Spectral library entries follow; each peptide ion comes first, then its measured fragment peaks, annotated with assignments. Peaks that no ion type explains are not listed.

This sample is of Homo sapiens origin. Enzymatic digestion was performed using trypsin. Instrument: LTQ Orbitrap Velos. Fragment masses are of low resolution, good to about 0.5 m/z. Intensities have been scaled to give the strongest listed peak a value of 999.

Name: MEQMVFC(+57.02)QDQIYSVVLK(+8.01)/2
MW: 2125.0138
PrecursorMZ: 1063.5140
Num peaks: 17
553.30 125 y_5
619.21 199 b_5
716.37 248 y_6
766.27 185 b_6
957.44 190 y_8
1200.56 256 y_10
1201.55 211 y_10 M+1
1297.31 141 b_10
1360.56 649 y_11
1361.55 352 y_11 M+1
1410.42 146 b_11
1411.44 135 b_11 M+1
1507.57 999 y_12
1508.55 645 y_12 M+1
1573.45 128 b_12
1606.70 182 y_13
1759.56 121 b_14
Chance of being right: 99%

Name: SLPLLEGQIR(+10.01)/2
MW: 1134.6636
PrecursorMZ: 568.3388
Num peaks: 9
411.18 11 b_4
468.20 999 y_8²⁺
483.24 52 y_4
524.28 45 b_5
612.26 56 y_5
635.28 15 b_6-H2O
653.25 41 b_6
725.32 31 y_6
935.42 61 y_8
Chance of being right: 99%

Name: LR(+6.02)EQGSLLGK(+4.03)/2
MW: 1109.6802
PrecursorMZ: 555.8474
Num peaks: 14
190.13 66 y_2-H2O
208.06 211 y_2
259.17 63 b_2-NH3
321.17 169 y_3
434.30 81 y_4
762.37 97 a_7
790.35 526 b_7
791.34 154 b_7 M+1
835.37 96 y_8
875.45 146 a_8
903.42 999 b_8
904.42 334 b_8 M+1
960.43 359 b_9
961.43 162 b_9 M+1
Chance of being right: 99%